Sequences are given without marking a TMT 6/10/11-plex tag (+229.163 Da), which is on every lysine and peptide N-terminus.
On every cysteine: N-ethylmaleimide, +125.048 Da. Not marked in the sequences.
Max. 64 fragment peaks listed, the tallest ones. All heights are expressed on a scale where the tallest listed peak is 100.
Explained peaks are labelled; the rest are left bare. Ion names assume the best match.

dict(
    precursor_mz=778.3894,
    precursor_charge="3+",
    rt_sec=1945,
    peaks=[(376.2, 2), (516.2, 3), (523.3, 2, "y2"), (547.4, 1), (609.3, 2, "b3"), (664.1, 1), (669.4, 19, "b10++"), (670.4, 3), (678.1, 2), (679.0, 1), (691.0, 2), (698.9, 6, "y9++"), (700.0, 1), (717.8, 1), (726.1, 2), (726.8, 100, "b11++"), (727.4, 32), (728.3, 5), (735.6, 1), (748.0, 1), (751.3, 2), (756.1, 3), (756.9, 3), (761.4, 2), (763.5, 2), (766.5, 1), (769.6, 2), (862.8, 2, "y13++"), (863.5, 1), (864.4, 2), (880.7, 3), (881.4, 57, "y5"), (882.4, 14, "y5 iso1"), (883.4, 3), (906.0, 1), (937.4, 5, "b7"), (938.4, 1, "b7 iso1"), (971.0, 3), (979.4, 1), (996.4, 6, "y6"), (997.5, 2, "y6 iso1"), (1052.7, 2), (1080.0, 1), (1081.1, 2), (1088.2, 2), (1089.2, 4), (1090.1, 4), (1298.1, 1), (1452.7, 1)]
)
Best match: YSEAAADREDDPNFFK (99%)
Chemical formula: C98[13C]8H155N23[15N]2O34; Calculated monoisotopic mass: 2332.1377 Da; Share of listed intensity explained: 67%; Backbone bonds with an ion: 5 of 15; Protein match: Glutamate dehydrogenase 1, mitochondrial (Glud1, P26443); Location: 53-68; Observed mass: 2332.146 Da; Termini: one end was not made by the enzyme; Order not shown by the fragments: Y1-E3, A4-D7, R8-D10, P12-F14, F15-K16

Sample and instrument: The sample was prepared from Mus musculus. enzyme=trypsin. For these measurements the instrument was LTQ Orbitrap Velos and fragmentation was done by CID. The fragment scans are low resolution (about ±0.5 m/z).